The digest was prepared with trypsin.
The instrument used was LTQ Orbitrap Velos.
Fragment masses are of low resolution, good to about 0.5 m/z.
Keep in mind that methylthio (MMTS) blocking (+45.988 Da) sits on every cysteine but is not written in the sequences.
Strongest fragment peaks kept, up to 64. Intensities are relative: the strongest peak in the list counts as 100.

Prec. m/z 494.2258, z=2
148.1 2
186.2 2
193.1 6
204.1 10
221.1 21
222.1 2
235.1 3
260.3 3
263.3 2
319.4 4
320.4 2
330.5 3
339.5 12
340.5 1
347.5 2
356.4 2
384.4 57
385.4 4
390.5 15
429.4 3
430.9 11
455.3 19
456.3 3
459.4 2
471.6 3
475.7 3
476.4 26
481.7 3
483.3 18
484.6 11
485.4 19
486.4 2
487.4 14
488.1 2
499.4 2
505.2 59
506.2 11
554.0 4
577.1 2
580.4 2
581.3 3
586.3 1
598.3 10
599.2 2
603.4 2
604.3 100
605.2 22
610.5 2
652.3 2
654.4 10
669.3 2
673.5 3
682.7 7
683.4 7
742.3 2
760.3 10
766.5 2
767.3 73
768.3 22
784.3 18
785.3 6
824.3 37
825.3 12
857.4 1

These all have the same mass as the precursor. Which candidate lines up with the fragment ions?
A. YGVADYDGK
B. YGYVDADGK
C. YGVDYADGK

B, sequence YGYVDADGK.

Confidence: confident
Fragment assignments: 604.3 -> y6, 767.3 -> y7, 505.2 -> y5, 384.4 -> y7(2+), 824.3 -> y8, 605.2 -> y6 isotope, 768.3 -> y7 isotope, 221.1 -> b2, 485.4 -> parent-18(2+), 483.3 -> b4, 784.3 -> b7, 825.3 -> y8 isotope, 506.2 -> y5 isotope, 204.1 -> y2, 598.3 -> b5, 785.3 -> b7 isotope, 193.1 -> a2, 599.2 -> b5 isotope